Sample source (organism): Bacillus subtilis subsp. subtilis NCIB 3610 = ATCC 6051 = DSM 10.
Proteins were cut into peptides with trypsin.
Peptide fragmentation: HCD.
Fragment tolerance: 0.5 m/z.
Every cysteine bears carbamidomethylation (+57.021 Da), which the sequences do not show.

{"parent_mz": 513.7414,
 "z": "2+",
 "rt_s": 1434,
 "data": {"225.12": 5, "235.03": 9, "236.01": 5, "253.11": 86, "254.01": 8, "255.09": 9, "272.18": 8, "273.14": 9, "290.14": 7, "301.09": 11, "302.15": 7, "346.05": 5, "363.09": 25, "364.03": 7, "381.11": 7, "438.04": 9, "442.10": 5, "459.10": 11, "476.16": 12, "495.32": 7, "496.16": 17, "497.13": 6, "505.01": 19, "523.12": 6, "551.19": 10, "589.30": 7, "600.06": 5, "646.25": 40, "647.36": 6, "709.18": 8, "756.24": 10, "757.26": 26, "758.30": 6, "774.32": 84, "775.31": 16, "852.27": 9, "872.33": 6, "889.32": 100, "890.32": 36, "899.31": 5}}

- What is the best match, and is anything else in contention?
  HDQGLWDR
Est. probability: 99%
Could also be: n/a

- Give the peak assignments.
  225.12 [a2], 235.03 [b2-H2O], 253.11 [b2], 272.18 [y2-H2O], 273.14 [y2-NH3], 290.14 [y2], 363.09 [b3-H2O], 381.11 [b3], 438.04 [b4], 459.10 [y3-NH3], 476.16 [y3], 505.01 [parent-H2O++], 523.12 [a5], 551.19 [b5], 589.30 [y4], 646.25 [y5], 647.36 [y5 M+1], 709.18 [a6], 756.24 [y6-H2O], 757.26 [y6-NH3], 758.30 [y6-NH3 M+1], 774.32 [y6], 775.31 [y6 M+1], 852.27 [b7], 872.33 [y7-NH3], 889.32 [y7], 890.32 [y7 M+1]

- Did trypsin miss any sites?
  None.